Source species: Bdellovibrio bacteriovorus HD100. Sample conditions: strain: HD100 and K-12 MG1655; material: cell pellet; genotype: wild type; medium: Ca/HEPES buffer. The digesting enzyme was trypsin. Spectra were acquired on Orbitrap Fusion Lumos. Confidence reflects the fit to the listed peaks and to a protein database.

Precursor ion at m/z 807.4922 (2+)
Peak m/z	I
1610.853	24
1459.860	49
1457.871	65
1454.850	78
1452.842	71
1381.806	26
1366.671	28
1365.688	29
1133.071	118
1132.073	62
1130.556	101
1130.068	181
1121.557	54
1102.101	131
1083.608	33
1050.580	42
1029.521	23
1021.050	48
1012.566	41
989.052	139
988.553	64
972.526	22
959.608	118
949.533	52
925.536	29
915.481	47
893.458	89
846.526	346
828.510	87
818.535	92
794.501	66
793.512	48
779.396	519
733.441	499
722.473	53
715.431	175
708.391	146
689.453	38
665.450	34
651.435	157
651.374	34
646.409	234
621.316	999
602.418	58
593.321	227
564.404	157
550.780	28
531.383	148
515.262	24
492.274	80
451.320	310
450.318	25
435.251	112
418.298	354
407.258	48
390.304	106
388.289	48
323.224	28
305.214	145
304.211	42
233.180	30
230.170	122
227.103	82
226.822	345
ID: (+304.21)-LIASMETLK(+304.21) - 0.99
Modifications: a TMTpro tag on the N-terminus and a TMTpro tag on K9; Calculated mass: 1612.9719 Da; Explained intensity: 21%; Bonds covered: 8 of 8; Organism: Bdellovibrio bacteriovorus
Fragment annotation: 305.21 = intact tag, 390.30 = a1, 418.30 = b1, 451.32 = y1, 531.38 = b2, 564.40 = y2, 602.42 = b3, 665.45 = y3, 689.45 = b4, 794.50 = y4, 925.54 = y5, 949.53 = b6, 1012.57 = y6, 1050.58 = b7, 1083.61 = y7
Likely co-fragmented peptide: (+304.21)-LIDSIIPEPLGGAHRNPEAM(+15.99)AASLK(+304.21), 4+, precursor 806.95. Ions: 646.41 = b3, 651.44 = y3, 722.47 = y4, 733.44 = b4, 793.51 = y5, 846.53 = b5, 959.61 = b6